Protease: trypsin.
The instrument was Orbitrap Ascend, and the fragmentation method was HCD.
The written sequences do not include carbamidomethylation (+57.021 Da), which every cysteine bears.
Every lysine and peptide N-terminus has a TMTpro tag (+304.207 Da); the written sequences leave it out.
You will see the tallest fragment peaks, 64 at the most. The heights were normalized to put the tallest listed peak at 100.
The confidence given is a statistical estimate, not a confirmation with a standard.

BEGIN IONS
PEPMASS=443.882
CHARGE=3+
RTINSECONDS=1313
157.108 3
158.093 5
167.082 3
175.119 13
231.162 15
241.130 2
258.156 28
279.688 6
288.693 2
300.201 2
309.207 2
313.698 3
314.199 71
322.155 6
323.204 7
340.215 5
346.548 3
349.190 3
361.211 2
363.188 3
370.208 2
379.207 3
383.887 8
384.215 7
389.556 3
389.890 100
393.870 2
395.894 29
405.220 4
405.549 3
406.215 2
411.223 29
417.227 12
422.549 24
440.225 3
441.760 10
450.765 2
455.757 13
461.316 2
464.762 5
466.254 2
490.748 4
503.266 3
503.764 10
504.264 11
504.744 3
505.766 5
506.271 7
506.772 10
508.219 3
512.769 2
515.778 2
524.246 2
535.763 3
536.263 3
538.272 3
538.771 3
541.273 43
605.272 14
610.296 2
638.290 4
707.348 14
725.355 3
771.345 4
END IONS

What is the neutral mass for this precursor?
The m/z less the proton mass (1.00728), all multiplied by 3, is 1328.624 Da.

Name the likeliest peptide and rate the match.
RPS[+79.9663]PGEM[+15.9949]R, 0.99

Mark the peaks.
157.108 y1-H2O+; 158.093 y1-NH3+; 175.119 y1+; 231.162 b1++; 258.156 y2-CH4SO+; 279.688 b2++; 314.199 b3-H3PO4++; 322.155 y2+; 363.188 b3++; 411.223 precursor-H3PO4+++; 422.549 precursor-CH4SO+++; 440.225 b5++; 455.757 b6-H3PO4++; 461.316 b1+; 504.744 b6++; 508.219 y4+; 541.273 y5-CH4SO+; 605.272 y5+; 771.345 y7-H3PO4+